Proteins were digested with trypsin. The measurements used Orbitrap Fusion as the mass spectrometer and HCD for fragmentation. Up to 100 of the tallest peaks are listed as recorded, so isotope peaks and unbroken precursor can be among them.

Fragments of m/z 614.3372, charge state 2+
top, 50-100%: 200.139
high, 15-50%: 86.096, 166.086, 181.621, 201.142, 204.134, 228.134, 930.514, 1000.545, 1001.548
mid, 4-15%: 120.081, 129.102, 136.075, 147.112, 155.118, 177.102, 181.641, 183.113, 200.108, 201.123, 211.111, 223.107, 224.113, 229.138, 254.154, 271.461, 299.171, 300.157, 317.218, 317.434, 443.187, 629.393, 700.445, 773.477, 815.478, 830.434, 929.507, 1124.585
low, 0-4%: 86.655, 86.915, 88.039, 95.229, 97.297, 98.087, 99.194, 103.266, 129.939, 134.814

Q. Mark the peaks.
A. 86.096 -> imm(L/I), 88.039 -> imm(D), 129.102 -> y1-18, 147.112 -> y1, 200.139 -> a2, 201.142 -> a2+i, 204.134 -> y2, 211.111 -> b2-17, 228.134 -> b2, 229.138 -> b2+i, 299.171 -> b3, 300.157 -> int IAD, 317.218 -> y3, 629.393 -> y6, 700.445 -> y7, 929.507 -> y9, 1000.545 -> y10

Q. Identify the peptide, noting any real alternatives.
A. NIADNAAQLIGK (0.99)

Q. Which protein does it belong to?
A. Cysteine synthase, chloroplastic/chromoplastic (OASB, P47999), residues 74 to 85.

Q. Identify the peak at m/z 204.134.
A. m/z 204.134 is identified as y2, representing the last 2 residues (GK), charge 1+.